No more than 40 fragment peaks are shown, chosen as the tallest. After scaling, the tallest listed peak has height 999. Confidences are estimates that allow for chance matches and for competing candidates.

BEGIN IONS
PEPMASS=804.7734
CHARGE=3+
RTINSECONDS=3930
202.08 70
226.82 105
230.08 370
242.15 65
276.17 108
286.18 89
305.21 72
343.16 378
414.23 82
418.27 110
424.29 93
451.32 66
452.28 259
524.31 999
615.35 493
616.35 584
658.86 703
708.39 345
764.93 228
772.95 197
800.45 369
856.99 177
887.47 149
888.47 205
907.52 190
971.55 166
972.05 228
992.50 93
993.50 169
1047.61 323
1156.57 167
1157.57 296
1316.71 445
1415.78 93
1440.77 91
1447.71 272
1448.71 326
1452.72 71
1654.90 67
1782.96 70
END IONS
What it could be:
* NDLQGATLAIVPGDPDRVEK(+304.21): confident, 99%
Modified residues: a TMTpro tag on K20 | Theoretical neutral mass: 2411.2981 Da | Precursor mass error: +0.1 ppm | Backbone bonds with an ion: 12 of 19 | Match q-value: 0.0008
Peak annotations: 451.32 [y1], 418.27 [y4(2+)], 1047.61 [y6], 524.31 [y6(2+)], 1316.71 [y9], 658.86 [y9(2+)], 1415.78 [y10], 708.39 [y10(2+)], 764.93 [y11(2+)], 800.45 [y12(2+)], 856.99 [y13(2+)], 907.52 [y14(2+)], 971.55 [y16(2+)], 230.08 [b2], 343.16 [b3], 202.08 [a2], 242.15 [int. LQ], 286.18 [int. ATL], 305.21 [intact tag], 972.05 [y16(2+) iso1]

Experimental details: The peptides result from digestion with trypsin. The instrument in this experiment was Orbitrap Fusion Lumos.